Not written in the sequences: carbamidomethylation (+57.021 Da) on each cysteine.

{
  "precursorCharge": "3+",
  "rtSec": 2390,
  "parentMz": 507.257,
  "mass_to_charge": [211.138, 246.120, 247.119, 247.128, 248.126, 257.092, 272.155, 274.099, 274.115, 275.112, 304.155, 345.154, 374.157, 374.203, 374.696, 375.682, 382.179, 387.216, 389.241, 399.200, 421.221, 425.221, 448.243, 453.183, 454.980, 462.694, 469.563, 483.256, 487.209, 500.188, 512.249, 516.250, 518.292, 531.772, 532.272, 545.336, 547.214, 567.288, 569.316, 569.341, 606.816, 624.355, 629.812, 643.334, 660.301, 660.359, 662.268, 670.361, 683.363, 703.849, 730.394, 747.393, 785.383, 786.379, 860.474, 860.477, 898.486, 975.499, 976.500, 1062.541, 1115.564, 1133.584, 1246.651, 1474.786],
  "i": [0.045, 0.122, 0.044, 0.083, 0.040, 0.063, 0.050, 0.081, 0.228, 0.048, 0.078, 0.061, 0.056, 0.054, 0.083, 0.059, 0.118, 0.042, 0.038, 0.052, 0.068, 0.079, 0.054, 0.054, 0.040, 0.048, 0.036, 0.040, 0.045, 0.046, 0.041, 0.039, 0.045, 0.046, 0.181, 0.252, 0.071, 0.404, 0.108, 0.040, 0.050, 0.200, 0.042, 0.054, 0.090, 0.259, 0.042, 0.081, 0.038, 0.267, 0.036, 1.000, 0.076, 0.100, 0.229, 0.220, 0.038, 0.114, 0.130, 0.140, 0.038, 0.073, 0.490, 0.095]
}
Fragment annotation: [(304.155, "y2"), (545.336, "y4"), (660.359, "y5"), (747.393, "y6"), (374.203, "y6²⁺"), (860.477, "y7"), (975.499, "y8"), (1062.541, "y9"), (531.772, "y9²⁺"), (1133.584, "y10"), (567.288, "y10²⁺"), (1246.651, "y11"), (703.849, "y12²⁺"), (469.563, "y12³⁺"), (274.115, "b2"), (660.301, "b6"), (643.334, "y5-NH3"), (1115.564, "y10-H2O"), (246.120, "a2"), (274.099, "ASD internal"), (345.154, "CLA internal"), (976.500, "y8 iso1")]
First choice: LCLASDISDLKER
Conf.: 99%
Matched intensity: 60%
Cleavages seen: 10 of 12
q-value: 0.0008
Observed mass: 1518.749 Da
Cleavage: one end was not made by the enzyme

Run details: The peptides come from proteins digested with trypsin.